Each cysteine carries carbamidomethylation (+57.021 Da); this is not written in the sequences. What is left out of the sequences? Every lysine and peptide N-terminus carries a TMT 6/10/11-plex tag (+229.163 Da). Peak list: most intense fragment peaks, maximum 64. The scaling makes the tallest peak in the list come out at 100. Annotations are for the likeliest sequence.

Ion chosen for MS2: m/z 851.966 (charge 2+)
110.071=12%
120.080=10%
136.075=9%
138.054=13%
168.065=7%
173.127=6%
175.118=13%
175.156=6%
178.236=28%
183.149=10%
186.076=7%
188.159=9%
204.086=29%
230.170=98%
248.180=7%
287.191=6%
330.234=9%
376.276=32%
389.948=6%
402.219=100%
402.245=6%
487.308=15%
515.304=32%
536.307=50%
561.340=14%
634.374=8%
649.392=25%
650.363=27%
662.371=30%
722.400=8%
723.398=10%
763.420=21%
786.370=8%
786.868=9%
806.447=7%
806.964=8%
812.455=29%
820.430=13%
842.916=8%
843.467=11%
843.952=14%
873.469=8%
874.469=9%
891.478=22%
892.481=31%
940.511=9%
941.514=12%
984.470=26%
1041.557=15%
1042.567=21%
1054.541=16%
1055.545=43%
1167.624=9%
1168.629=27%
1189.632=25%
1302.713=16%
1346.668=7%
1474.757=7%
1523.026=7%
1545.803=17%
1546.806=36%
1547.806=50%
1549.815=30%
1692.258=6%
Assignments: 376.276 y1 | 536.307 y2 | 649.392 y3 | 812.455 y4 | 940.511 y5 | 1041.557 y6 | 287.191 b1 | 402.219 b2 | 515.304 b3 | 662.371 b4 | 763.420 b5 | 891.478 b6 | 1054.541 b7 | 1167.624 b8 | 873.469 b6-18 | 487.308 a3 | 634.374 a4 | 120.080 F immonium | 136.075 Y immonium | 230.170 cleaved tag | 874.469 b6-18 13C
Candidate: GDIFTQYICK
Probability: 0.99
Not ruled out: nothing close
Share of listed intensity explained: 45%; Bonds covered: 9 of 9; Protein: Milk fat globule EGF and factor V/VIII domain containing (MFGE8, A0ABI7YUF9); Protein positions: 81-90; Precursor neutral mass: 1701.917 Da; Residues whose order the peaks leave open: none

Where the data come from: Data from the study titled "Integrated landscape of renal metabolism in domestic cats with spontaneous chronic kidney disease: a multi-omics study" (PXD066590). Source organism: Felis catus. The sample: material: kidney cortex. Peptides were produced with trypsin as the protease. Measured on Orbitrap Fusion Lumos.